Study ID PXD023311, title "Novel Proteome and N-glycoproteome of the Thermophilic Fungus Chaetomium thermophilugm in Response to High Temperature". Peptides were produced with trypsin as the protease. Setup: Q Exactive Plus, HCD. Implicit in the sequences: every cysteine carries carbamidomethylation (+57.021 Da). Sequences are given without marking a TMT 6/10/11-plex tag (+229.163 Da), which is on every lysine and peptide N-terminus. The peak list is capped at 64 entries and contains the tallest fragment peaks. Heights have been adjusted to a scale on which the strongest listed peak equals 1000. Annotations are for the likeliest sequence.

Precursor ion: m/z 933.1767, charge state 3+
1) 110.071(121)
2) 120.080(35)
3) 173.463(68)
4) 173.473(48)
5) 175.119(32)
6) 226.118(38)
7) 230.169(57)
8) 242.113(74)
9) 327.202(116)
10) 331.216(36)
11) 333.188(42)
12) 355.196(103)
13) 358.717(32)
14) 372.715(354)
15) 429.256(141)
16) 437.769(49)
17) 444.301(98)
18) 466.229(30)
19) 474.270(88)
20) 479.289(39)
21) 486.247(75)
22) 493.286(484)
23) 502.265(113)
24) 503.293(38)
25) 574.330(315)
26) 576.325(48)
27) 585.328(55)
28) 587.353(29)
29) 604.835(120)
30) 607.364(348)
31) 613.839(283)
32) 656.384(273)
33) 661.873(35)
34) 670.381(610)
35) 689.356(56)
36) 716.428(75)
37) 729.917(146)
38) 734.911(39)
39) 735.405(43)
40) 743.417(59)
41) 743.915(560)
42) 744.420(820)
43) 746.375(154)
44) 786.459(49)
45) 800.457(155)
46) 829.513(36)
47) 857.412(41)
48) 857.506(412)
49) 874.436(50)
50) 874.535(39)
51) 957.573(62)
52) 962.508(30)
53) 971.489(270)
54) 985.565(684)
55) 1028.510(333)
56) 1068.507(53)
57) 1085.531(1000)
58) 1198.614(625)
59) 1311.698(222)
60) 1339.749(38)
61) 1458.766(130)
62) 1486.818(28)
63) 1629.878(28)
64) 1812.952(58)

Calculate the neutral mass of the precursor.
A neutral mass of 2796.508 Da follows from (m/z − 1.00728) × 3.

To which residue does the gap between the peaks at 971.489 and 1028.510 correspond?
Spacing 57.021 -> glycine (G), residue mass 57.021.

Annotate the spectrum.
| m/z | ion |
|---|---|
| 175.119 | y(1) +R |
| 333.188 | y(3) +TG |
| 503.293 | y(5) +GL |
| 574.330 | y(6) +A |
| 689.356 | y(7) +D |
| 746.375 | y(8) +G |
| 874.436 | y(9) +Q |
| 971.489 | y(10) +P |
| 486.247 | y(10) 2+ |
| 1028.510 | y(11) +G |
| 1085.531 | y(12) +G |
| 1198.614 | y(13) +I |
| 1311.698 | y(14) +I |
| 1458.766 | y(15) +F |
| 1812.952 | y(19) |
| 331.216 | b(1) +T |
| 444.301 | b(2) +I |
| 607.364 | b(3) +Y |
| 744.420 | b(4) +H |
| 372.715 | b(4) 2+ |
| 857.506 | b(5) +I |
| 429.256 | b(5) 2+ |
| 985.565 | b(6) +Q |
| 493.286 | b(6) 2+ |
| 585.328 | b(8) 2+ +PS |
| 613.839 | b(9) 2+ +G |
| 1339.749 | b(10) +L |
| 670.381 | b(10) 2+ |
| 1486.818 | b(11) +F |
| 743.915 | b(11) 2+ |
| 800.457 | b(12) 2+ +I |
| 857.412 | y(9)-NH3 |
| 1068.507 | y(12)-NH3 |
| 576.325 | b(8)-H2O 2+ |
| 604.835 | b(9)-H2O 2+ |
| 661.873 | b(10)-NH3 2+ |
| 734.911 | b(11)-H2O 2+ |
| 735.405 | b(11)-NH3 2+ |
| 716.428 | a(4) |
| 829.513 | a(5) |
| 957.573 | a(6) |
| 226.118 | internal-QP |
| 242.113 | internal-PSG |
| 355.196 | internal-PSGL |
| 502.265 | internal-PSGLF |
| 110.071 | Imm-H |
| 120.080 | Imm-F |
| 230.169 | tag ion |

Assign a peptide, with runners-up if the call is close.
TIYHIQPSGLFIIGGPQGDAGLTGR (secure)

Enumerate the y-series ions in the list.
y1, y3, y5, y6, y7, y8, y9, y10, y11, y12, y13, y14, y15 and y19.

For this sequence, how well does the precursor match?
Calculation gives m/z 933.1781, hence an error of -1.5 ppm.

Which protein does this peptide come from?
S-adenosylmethionine synthase (CTHT_0009260, G0S098, Chaetomium thermophilum), residues 243 to 267.

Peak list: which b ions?
b1, b2, b3, b4, b5, b6, b8, b9, b10, b11 and b12.